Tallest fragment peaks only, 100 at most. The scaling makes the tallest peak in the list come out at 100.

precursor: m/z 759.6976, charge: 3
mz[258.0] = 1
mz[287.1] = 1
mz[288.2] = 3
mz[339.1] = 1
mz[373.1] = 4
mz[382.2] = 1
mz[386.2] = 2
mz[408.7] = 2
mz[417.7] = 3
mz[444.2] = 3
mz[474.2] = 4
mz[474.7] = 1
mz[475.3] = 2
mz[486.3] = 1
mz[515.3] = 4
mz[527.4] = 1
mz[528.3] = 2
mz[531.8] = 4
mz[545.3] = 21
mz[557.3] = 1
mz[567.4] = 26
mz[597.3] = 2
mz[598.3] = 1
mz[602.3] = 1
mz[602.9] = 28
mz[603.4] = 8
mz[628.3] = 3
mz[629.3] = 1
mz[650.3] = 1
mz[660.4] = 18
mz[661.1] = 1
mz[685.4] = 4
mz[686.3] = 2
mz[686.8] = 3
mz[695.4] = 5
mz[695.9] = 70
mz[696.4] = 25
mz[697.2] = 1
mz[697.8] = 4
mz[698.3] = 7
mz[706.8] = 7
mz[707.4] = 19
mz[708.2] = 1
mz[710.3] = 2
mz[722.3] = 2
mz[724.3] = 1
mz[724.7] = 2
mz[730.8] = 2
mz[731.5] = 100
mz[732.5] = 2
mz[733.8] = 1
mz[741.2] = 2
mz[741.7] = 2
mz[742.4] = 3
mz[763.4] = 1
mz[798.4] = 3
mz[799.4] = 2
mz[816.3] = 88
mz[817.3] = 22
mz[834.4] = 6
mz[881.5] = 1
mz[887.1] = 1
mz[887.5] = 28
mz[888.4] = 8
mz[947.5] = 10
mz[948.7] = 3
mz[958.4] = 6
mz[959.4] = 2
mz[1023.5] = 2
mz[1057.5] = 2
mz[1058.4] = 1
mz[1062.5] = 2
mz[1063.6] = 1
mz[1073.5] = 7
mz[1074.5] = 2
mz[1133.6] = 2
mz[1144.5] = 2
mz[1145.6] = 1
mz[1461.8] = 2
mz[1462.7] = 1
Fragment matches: b5++ (417.7); y8++ (444.2); b7++ (531.8); b8++ (567.4); b9++ (602.9); b10++ (660.4); b11-H2O++ (686.8); b11++ (695.9); b12++ (731.5); y7-H2O (798.4); y7-H2O 13C (799.4); y7 (816.3); y7 13C (817.3); b5 (834.4); y8 (887.5); y8 13C (888.4); b6 (947.5); b6 13C (948.7); y9 (958.4); y9 13C (959.4); b7 (1062.5); b7 13C (1063.6); y10 (1073.5); y10 13C (1074.5); y11 (1144.5); y11 13C (1145.6); b12 (1461.8); b12 13C (1462.7)
Candidate sequences:
#1 [TMTpro]-TEDLAIDAADAAPDENEGR | 0.99
PTMs: a TMTpro tag on the N-terminus
Calculated monoisotopic mass: 2276.0729 Da
Precursor mass error: -0.8 ppm
From protein: Glycine-rich secreted protein (KY5_4209, A0A291QCK2)
Protein positions: 98-116

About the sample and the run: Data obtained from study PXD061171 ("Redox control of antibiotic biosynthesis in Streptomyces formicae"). Species sampled: Streptomyces formicae. Sample details: material: whole-cell biomass; medium: SFM agar; time: 5 days growth. Cleaved with trypsin. The fragmentation method was CID, and the measurements were made on Orbitrap Eclipse. The fragment scans are low resolution (about ±0.5 m/z).